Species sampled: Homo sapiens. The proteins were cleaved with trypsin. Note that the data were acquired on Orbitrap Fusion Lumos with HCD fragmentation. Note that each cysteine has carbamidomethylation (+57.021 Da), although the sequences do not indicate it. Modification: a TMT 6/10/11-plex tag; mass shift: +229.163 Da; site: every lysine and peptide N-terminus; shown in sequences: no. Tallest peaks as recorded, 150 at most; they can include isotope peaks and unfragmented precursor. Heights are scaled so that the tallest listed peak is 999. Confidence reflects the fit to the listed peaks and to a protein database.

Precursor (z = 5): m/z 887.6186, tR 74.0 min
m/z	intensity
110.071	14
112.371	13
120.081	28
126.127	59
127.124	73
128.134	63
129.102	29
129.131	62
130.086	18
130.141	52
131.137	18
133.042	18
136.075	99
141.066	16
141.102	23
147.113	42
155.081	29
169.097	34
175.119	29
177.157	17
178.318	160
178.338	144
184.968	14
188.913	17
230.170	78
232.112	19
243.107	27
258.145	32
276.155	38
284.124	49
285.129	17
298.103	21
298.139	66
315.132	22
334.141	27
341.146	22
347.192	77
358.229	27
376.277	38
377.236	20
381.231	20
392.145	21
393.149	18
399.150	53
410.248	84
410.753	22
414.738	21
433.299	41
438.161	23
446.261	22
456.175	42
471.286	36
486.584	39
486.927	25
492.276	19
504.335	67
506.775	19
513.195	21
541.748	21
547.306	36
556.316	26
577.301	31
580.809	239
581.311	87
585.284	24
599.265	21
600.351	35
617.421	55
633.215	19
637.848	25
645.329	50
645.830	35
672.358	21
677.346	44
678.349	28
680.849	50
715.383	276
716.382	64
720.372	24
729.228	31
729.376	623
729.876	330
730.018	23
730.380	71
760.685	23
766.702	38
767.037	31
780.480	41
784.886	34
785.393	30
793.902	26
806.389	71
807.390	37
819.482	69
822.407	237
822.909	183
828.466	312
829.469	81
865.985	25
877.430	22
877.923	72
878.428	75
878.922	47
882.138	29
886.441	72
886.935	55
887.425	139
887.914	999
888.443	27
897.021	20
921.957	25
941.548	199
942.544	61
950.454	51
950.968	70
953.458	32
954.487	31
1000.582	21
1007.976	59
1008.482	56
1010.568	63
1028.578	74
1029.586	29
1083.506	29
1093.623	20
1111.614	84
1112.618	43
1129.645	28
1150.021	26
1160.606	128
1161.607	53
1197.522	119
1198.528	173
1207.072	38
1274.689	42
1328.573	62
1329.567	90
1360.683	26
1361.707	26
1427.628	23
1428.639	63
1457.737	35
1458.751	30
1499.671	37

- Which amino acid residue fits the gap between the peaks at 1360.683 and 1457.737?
  Between the peaks lies a gap of 97.054, matching proline (P), for which the residue mass is 97.053.

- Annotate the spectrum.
  - reporter ion, 126.127
- reporter ion, 127.124
- reporter ion, 128.134
- reporter ion, 129.131
- reporter ion, 130.141
- reporter ion, 131.137
- Imm-C(cam), 133.042
- Imm-Y, 136.075
- int. PA-28, 141.102
- int. GP, 155.081
- int. PA, 169.097
- y1, 175.119
- intact tag, 230.170
- int. NQ, 243.107
- int. PGE, 284.124
- int. PGE isotope, 285.129
- int. EPA, 298.139
- int. QGE, 315.132
- int. GPGE, 341.146
- b1, 358.229
- int. PGED, 399.150
- y5^2+, 410.248
- y5^2+ isotope, 410.753
- int. PGEDG, 456.175
- y11^3+, 486.584
- y8^2+, 580.809
- y8^2+ isotope, 581.311
- b3, 600.351
- y9^2+, 645.329
- y9^2+ isotope, 645.830
- y10^2+, 680.849
- b4, 715.383
- b4 isotope, 716.382
- y11-18^2+, 720.372
- y11^2+, 729.376
- y11^2+ isotope, 729.876
- y11^2+ 2nd isotope, 730.380
- y20^3+, 766.702
- y20^3+ isotope, 767.037
- y12-18^2+, 784.886
- y12-18^2+ isotope, 785.393
- y12^2+, 793.902
- y5, 819.482
- y13^2+, 822.407
- y13^2+ isotope, 822.909
- b5, 828.466
- b5 isotope, 829.469
- y14-18^2+, 877.430
- y14-17^2+, 877.923
- y14-17^2+ isotope, 878.428
- y14-17^2+ 2nd isotope, 878.922
- y15^2+, 921.957
- b6, 941.548
- b6 isotope, 942.544
- y16^2+, 950.454
- a7, 1000.582
- y17^2+, 1007.976
- y17^2+ isotope, 1008.482
- b7-18, 1010.568
- b7, 1028.578
- b7 isotope, 1029.586
- b8-18, 1111.614
- b8-18 isotope, 1112.618
- b8, 1129.645
- y8, 1160.606
- y8 isotope, 1161.607
- b9-18, 1274.689
- y10, 1360.683
- y11, 1457.737
- y11 isotope, 1458.751

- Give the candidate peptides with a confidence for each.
  #1 QLEDILSTYCVDNNQGGPGEDGAQGEPAEPEDAEKSR, 99%